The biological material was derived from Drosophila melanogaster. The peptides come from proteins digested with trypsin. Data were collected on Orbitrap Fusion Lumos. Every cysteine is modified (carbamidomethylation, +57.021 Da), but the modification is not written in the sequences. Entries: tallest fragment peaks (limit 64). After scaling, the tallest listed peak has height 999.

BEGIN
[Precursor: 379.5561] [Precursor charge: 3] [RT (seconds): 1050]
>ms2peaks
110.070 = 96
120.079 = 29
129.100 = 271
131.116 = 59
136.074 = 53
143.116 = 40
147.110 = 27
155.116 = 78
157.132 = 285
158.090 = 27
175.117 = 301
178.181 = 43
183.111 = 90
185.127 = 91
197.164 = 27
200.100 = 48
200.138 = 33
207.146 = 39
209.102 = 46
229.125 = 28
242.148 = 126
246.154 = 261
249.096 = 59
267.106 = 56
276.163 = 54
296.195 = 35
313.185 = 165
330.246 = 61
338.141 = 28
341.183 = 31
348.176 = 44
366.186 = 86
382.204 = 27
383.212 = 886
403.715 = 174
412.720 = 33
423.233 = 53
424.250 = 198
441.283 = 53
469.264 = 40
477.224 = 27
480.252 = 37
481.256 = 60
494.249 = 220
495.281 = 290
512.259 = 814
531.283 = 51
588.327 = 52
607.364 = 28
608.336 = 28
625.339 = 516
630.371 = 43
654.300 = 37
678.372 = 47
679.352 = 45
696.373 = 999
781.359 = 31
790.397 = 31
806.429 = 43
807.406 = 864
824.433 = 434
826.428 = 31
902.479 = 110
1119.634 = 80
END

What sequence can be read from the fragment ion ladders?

The precursor is at m/z 379.5561, its charge is 3+, and its neutral mass is 1135.646 Da.

y fragments, read from the C-terminus, starting with one water and one proton (19.018):
y1 175.117: +156.099 = R
y2 246.154: +71.037 = A
y3 383.212: +137.058 = H
y4 512.259: +129.047 = E
y5 625.339: +113.080 = L/I
y6 696.373: +71.034 = A
y7 824.433: +128.060 = Q
Last y ion to MH+: 312.22 = maybe R + R

b-ion ladder, read starting at the N-terminus, from a single proton (1.007):
b2 200.138: +199.131 = possibly A + K (order not shown)
b4 441.283: +241.145 = possibly L/I + Q (order not shown)

From b 200.138, y 824.433 and the neutral mass: 113.09 = L/I

Reading, N- to C-terminus: {199.131}LQALEHAR (unresolved stretches are given as masses). Any L could be I.

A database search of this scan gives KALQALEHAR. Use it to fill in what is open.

199.131 = KA (calculated 199.132)
Calculated mass 1135.646 Da; observed 1135.646 Da.

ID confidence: firm, 99%
Peak annotations:
696.373  y6
383.212  y3
807.406  y7-NH3
512.259  y4
625.339  y5
824.433  y7
175.117  y1
495.281  b5-NH3
157.132  int AL-CO
246.154  y2
494.249  y4-H2O
424.250  b4-NH3
403.715  y7-H2O 2+
313.185  int ALQ
242.148  int LQ
110.070  imm. H
185.127  int AL
183.111  b2-NH3
366.186  y3-NH3
249.096  int EH-H2O
267.106  int EH
441.283  b4
200.100  int QA
678.372  y6-H2O
209.102  int HA
679.352  y6-NH3
806.429  y7-H2O
469.264  y8 2+
296.195  b3-NH3
412.720  y7 2+
200.138  b2
229.125  y2-NH3
158.090  y1-NH3